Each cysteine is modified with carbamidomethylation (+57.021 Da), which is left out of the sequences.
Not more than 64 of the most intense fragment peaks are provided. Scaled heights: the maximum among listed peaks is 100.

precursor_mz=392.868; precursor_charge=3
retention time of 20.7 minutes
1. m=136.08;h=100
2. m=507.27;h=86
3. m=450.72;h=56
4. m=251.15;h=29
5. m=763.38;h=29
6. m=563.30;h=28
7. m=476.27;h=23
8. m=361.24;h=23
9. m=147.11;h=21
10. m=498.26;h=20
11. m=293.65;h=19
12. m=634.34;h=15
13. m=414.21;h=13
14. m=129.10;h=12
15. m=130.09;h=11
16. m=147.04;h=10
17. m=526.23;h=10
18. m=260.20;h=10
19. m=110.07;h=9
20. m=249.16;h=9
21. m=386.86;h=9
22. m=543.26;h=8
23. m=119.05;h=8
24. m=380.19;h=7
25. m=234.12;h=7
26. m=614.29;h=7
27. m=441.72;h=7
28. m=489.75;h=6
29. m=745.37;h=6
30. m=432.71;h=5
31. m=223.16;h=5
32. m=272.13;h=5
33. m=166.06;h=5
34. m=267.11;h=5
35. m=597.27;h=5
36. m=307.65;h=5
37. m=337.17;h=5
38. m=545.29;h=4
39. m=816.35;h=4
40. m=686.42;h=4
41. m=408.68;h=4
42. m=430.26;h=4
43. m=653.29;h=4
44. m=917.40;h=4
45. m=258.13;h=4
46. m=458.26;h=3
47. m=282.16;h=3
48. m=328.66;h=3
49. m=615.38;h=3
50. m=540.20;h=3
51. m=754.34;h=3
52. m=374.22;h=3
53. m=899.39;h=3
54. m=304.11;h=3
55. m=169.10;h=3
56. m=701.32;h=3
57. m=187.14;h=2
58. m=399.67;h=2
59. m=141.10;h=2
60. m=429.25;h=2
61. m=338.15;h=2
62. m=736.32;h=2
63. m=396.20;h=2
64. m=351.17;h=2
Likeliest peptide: YLHEASDTLK (confident, 99%)
Chemical formula: C52H81N13O18
Calculated monoisotopic mass: 1175.5823 Da
Bond coverage: 9 of 9
Order taken from the database: none
Peak annotations: y1 +K 147.11 | y2 +L 260.20 | y3 +T 361.24 | y4 +D 476.27 | y5 +S 563.30 | y5 2+ 282.16 | y6 +A 634.34 | y7 +E 763.38 | y8 2+ +H 450.72 | y9 2+ +L 507.27 | b3 +YLH 414.21 | b4 +E 543.26 | b4 2+ 272.13 | b5 +A 614.29 | b5 2+ 307.65 | b6 +S 701.32 | b6 2+ 351.17 | b7 +D 816.35 | b7 2+ 408.68 | b8 +T 917.40 | y1-H2O 129.10 | y1-NH3 130.09 | y4-H2O 458.26 | y5-H2O 545.29 | y7-H2O 745.37 | y8-H2O 2+ 441.72 | y9-H2O 2+ 498.26 | b3-H2O 396.20 | b7-H2O 2+ 399.67 | b8-H2O 899.39 | a2 249.16 | precursor-H2O 3+ 386.86 | internal-LH-CO 223.16 | internal-LH 251.15 | internal-HE 267.11 | internal-SDT 304.11 | internal-HEA 338.15 | internal-LHE 380.19 | imm H 110.07 | imm Y 136.08

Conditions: Conditions of this sample: run type: standard. These are HCD spectra. Origin: chemical peptide synthesis.